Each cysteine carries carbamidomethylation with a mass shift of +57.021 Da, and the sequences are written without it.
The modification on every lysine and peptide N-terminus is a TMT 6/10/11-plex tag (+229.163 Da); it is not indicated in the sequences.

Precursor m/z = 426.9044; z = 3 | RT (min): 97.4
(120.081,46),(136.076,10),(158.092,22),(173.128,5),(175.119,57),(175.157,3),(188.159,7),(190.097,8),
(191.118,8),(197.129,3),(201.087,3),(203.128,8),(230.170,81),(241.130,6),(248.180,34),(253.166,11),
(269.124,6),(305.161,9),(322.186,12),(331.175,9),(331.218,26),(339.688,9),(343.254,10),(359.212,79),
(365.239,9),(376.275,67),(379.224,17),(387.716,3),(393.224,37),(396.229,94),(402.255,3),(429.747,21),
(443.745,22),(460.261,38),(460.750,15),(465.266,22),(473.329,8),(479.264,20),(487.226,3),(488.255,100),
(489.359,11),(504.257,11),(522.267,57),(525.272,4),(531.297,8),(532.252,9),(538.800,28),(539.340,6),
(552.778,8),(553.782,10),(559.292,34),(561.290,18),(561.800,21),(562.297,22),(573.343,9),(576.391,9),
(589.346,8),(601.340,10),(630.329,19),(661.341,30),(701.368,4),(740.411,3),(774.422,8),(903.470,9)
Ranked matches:
#1 EEIREAFR (confidence 0.95)
Elemental formula: C53[13C]4H92N15[15N]O17
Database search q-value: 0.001
Measured neutral mass: 1277.691 Da
Peptide ends: one end was not made by the enzyme
Order not shown by the fragments: none
Peak labels:
ion	m/z
y1 +R	175.119
y2 +F	322.186
y3 +A	393.224
y4 +E	522.267
y5^2 +R	339.688
y6^2 +I	396.229
y7^2 +E	460.750
b1 +E	359.212
b2 +E	488.255
b3 +I	601.340
b4^2 +R	379.224
b5^2 +E	443.745
b6^2 +A	479.264
y1-17	158.092
y2-17	305.161
y4-18	504.257
y5-17	661.341
y5-17^2	331.175
y6-17	774.422
y6-17^2	387.716
y7-17	903.470
b4-17	740.411
a1	331.218
a2	460.261
a3	573.343
int. EA	201.087
F immonium	120.081
tag ion	230.170

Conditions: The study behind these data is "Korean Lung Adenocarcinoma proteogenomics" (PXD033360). Species: Homo sapiens. Conditions of this sample: material: lung tissue; clinical group: never-smoker lung adenocarcinoma without EGFR or ALK alteration; extract: tryptic peptides, high-pH reversed-phase fraction, global proteome; fraction: 2. The digesting enzyme was trypsin. MS instrument: Q Exactive | fragmentation: HCD.